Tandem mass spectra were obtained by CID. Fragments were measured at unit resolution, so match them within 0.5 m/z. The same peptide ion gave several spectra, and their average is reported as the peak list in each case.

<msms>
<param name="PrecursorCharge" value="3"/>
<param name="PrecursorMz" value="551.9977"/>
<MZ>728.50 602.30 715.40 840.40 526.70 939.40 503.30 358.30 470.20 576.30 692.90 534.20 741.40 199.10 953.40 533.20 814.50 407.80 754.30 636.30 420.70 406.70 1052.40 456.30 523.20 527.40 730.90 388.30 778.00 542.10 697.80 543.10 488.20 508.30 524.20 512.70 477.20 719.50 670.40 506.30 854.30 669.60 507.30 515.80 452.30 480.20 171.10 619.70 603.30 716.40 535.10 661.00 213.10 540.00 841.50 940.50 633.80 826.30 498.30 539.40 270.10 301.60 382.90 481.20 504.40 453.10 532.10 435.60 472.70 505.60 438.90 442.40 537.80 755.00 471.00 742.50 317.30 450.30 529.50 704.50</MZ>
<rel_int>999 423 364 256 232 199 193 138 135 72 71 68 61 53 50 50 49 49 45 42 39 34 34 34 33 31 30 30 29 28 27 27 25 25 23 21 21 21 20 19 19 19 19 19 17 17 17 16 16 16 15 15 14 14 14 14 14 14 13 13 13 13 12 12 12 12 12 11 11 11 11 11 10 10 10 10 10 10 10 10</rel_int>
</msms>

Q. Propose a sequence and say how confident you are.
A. VVAIDKDVVLVDAGLK
Conf.: almost certain
Other candidates: none

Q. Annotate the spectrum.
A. 728.50 = y14^2; 602.30 = y6; 715.40 = y7; 840.40 = b8; 526.70 = b10^2; 939.40 = b9; 503.30 = y5; 358.30 = y7^2; 470.20 = b9^2; 576.30 = b11^2; 692.90 = y13^2; 741.40 = b7; 199.10 = b2; 814.50 = y8; 407.80 = y8^2; 636.30 = y12^2; 420.70 = b8^2; 388.30 = y4; 778.00 = y15^2; 697.80 = b14^2; 719.50 = y14-H2O^2; 603.30 = y6 M+1; 716.40 = y7 M+1; 841.50 = b8 M+1; 940.50 = b9 M+1; 504.40 = y5 M+1; 742.50 = b7 M+1

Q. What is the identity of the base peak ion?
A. For m/z 728.50, the assignment is y14^2: the last 14 residues (AIDKDVVLVDAGLK), charge 2+.

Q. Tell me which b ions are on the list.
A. b2, b7, b8, b9, b10, b11 and b14.